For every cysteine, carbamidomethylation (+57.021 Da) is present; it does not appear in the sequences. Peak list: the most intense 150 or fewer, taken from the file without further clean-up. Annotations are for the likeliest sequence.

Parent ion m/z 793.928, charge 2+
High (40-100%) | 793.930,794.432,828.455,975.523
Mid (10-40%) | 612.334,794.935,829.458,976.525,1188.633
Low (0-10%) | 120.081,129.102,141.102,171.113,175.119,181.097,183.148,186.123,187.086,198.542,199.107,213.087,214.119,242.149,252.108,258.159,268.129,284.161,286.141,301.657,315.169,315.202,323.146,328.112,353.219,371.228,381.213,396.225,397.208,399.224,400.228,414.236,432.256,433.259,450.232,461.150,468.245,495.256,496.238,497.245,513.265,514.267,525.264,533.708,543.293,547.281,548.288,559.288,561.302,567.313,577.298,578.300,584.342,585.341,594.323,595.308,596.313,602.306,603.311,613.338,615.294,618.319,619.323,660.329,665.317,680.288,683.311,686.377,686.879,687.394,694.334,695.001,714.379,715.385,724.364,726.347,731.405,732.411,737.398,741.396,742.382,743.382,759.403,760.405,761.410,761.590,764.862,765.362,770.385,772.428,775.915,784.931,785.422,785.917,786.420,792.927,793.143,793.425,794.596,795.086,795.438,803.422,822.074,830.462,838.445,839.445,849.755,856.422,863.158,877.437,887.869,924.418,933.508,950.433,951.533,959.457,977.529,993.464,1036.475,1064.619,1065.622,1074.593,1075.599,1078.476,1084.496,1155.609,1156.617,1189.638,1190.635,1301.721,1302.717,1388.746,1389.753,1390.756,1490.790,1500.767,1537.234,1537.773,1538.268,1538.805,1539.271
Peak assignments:
  175.119 y1 +R
  432.256 y4 +GTV
  547.281 y5 +D
  618.319 y6 +A
  731.405 y7 +L
  828.455 y8 +P
  975.523 y9 +F
  1074.593 y10 +V
  1188.633 y11 +N
  1301.721 y12 +L
  1388.746 y13 +S
  199.107 b2 +PT
  286.141 b3 +S
  399.224 b4 +L
  513.265 b5 +N
  612.334 b6 +V
  759.403 b7 +F
  1155.609 b11
  714.379 y7-NH3
  181.097 b2-H2O
  268.129 b3-H2O
  381.213 b4-H2O
  495.256 b5-H2O
  496.238 b5-NH3
  594.323 b6-H2O
  595.308 b6-NH3
  741.396 b7-H2O
  742.382 b7-NH3
  838.445 b8-H2O
  951.533 b9-H2O
  171.113 a2
  371.228 a4
  584.342 a6
  784.931 precursor-H2O²⁺
  785.422 precursor-NH3²⁺
  793.930 precursor²⁺
  186.123 int(NV-CO)
  214.119 int(NV)
  397.208 int(PLAD)
  414.236 int(SLNV)
  120.081 imm(F)
  400.228 b4 iso1
  433.259 y4 iso1
  497.245 b5-NH3 iso1
  514.267 b5 iso1
  548.288 y5 iso1
  585.341 a6 iso1
  596.313 b6-NH3 iso1
  613.338 b6 iso1
  619.323 y6 iso1
  732.411 y7 iso1
  743.382 b7-NH3 iso1
  760.405 b7 iso1
  761.410 b7 iso2
  785.917 precursor-NH3²⁺ iso1
  786.420 precursor-NH3²⁺ iso2
  794.432 precursor²⁺ iso1
  794.935 precursor²⁺ iso2
  795.438 precursor²⁺ iso3
  829.458 y8 iso1
  830.462 y8 iso2
  839.445 b8-H2O iso1
  976.525 y9 iso1
  977.529 y9 iso2
  1075.599 y10 iso1
  1156.617 b11 iso1
  1189.638 y11 iso1
  1190.635 y11 iso2
  1302.717 y12 iso1
  1389.753 y13 iso1
  1390.756 y13 iso2
Sequence: PTSLNVFPLADGTVR
Reliability: 99%
Elemental formula: C71H115N19O22
Explained intensity: 89%
Bond coverage: 11 of 14
Taxon: Homo sapiens
Measured neutral mass: 1585.841 Da
Stretches of unproven order: P1-T2, G12-V14

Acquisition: The biological source of the sample is Homo sapiens. The sample was digested using trypsin. Ions fragmented via HCD.